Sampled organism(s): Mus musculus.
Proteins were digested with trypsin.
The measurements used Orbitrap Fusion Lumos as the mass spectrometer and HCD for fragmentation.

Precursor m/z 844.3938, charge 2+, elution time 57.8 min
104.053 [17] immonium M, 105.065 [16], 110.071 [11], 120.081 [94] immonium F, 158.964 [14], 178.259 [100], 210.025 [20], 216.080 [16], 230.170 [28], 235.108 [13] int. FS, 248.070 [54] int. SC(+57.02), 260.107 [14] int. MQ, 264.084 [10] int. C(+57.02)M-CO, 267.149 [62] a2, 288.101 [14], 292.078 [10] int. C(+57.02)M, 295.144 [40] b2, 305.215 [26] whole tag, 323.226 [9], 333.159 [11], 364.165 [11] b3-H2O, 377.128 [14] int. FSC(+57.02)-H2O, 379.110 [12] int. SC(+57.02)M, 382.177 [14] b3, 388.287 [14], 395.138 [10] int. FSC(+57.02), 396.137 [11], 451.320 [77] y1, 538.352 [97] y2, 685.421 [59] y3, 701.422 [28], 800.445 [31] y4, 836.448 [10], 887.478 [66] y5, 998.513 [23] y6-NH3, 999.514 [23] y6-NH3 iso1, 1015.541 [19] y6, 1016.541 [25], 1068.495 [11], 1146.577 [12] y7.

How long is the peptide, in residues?
Length: 11 residues.

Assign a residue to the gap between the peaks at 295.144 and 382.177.
The spacing of 87.033 matches serine (S), whose residue mass is 87.032.

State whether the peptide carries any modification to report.
Yes, the peptide is modified: carbamidomethylation on C4 and a TMTpro tag on K11.

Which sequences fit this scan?
FFSC(+57.02)MQSDFSK(+304.21) (confidence 99%)